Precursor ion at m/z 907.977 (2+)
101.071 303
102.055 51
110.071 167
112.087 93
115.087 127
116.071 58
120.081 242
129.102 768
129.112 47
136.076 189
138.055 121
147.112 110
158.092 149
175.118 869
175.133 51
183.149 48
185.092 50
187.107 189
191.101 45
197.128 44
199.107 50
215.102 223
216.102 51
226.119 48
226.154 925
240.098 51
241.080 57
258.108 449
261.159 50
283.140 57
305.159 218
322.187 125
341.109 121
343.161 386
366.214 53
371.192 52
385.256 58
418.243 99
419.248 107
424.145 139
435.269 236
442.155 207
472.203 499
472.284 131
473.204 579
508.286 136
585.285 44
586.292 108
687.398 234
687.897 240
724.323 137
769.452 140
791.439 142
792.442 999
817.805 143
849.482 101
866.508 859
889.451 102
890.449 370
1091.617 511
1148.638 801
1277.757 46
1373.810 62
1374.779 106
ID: [Gln->pyro-Glu]-QNDTPKGPQPPTVSPIR
ID confidence: 99%
PTMs: cyclisation to pyroglutamate on the N-terminus | Elemental formula: C79H127N23O26 | Calculated monoisotopic mass: 1813.9323 Da | Share of listed intensity explained: 38% | Bonds covered: 9 of 16 | Protein match: 28S rRNA (cytosine(4447)-C(5))-methyltransferase (NOP2, P46087) | Neutral mass: 1813.939 Da | Order not fixed by the main ion series: Q1-D3, P5-K6, P8-Q9, P11-V13, P15-I16
Peaks accounted for:
101.071  imm Q
112.087  imm R-NH3
129.112  imm R
158.092  y1-NH3
175.118  y1
283.140  int. GPQ
341.109  b3
385.256  y3
424.145  b4-H2O
442.155  b4
472.284  y4
508.286  int. PKGPQ
687.398  y13^2
687.897  y13^2 isotope
724.323  b7
769.452  y7
849.482  y8-NH3
866.508  y8
1091.617  y10
1148.638  y11

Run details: Taxonomy: Homo sapiens. Experimental condition: material: peripheral blood mononuclear cells; treatment: inflammatory stimulation; extract: nuclear proteins; method: Q Exactive LC-MS/MS. The peptides come from proteins digested with trypsin. Fragmented by HCD.